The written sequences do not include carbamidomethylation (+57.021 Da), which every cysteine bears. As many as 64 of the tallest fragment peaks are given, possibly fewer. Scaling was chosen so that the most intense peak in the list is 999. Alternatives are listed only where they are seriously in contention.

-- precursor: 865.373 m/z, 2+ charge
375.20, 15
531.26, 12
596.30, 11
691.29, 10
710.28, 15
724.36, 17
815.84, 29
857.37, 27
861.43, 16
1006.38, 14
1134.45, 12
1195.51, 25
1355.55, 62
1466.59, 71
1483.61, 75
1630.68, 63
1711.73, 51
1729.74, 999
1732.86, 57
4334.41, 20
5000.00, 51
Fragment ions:
1729.74 → parent+
1483.61 → y(12)+
1466.59 → y(12)-NH3+
1630.68 → y(13)+
1355.55 → y(11)+
815.84 → y(13)++
1195.51 → y(10)+
724.36 → y(6)+
861.43 → y(7)+
375.20 → b(3)+
1006.38 → b(8)+
1134.45 → b(9)+
596.30 → y(5)+
691.29 → b(6)-H2O+
Peptide call: VFQCSSCHQQGTYK
Reliability: 99%
Mods: only the fixed ones
Bonds covered: 7 of 13
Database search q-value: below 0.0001
Residues whose order the peaks leave open: S5-C7, Q10-K14

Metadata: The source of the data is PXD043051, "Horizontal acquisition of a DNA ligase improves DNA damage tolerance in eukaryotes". The origin of the sample is Adineta vaga. The digestion used trypsin. Source instrument: timsTOF Pro.